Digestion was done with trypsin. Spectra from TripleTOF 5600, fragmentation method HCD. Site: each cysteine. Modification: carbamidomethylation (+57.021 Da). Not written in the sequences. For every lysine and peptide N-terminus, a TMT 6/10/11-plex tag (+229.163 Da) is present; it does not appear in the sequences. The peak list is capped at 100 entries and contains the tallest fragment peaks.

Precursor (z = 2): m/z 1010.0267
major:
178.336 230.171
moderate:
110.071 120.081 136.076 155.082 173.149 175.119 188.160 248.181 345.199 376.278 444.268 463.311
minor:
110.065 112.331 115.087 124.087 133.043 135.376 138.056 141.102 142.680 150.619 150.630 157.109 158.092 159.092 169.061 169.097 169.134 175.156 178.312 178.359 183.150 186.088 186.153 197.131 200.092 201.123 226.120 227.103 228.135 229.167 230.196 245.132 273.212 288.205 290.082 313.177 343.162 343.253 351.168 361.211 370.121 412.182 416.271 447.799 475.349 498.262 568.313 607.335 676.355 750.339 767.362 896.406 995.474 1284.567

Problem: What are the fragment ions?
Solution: 376.278 y(1)+; 475.349 y(2)+; 345.199 b(1)+; 444.268 b(2)+; 607.335 b(3)+; 767.362 b(4)+; 896.406 b(5)+; 995.474 b(6)+; 1284.567 b(8)+; 416.271 a(2)+; 120.081 immonium F; 133.043 immonium C(cam); 136.076 immonium Y; 230.171 whole tag

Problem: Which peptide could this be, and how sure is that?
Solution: DVYCEVCEFLVK (99%)

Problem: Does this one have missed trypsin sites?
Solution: There are none.